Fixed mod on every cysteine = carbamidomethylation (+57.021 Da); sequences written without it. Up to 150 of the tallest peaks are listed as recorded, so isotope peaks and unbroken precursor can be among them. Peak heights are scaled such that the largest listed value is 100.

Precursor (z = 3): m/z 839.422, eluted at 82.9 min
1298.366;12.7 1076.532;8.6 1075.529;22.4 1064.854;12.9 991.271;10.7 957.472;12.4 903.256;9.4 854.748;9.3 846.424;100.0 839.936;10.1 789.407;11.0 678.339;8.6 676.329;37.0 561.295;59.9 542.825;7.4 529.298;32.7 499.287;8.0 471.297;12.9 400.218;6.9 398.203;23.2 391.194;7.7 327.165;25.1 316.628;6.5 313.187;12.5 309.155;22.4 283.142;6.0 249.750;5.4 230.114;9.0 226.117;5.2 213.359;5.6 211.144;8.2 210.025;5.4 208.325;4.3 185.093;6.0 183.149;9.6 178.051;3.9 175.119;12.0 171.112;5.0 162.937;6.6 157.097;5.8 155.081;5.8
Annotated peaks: 175.119 y1 +R, 391.194 y3 +SE, 561.295 y5 +GL, 676.329 y6 +D, 789.407 y7 +L, 846.424 y8 +G, 1075.529 y10 +TQ, 400.218 b4, 499.287 b5 +V, 957.472 y9-NH3, 226.117 b2-H2O, 283.142 b3-H2O, 157.097 int(GV), 171.112 int(GL), 183.149 int(PL-CO), 211.144 int(PL), 230.114 int(TQ), 1076.532 y10 13C
Candidate: DKGVVPLAGTDGETTTQGLDGLSER
Estimated probability: 90%
Modifications: none; Elemental formula: C104H174N30O42; Theoretical neutral mass: 2515.2402 Da; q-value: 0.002

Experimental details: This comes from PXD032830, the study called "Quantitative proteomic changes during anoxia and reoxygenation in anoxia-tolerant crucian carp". The sample: organism: Carassius carassius. Proteins were cut into peptides with trypsin. These spectra were measured on Q Exactive.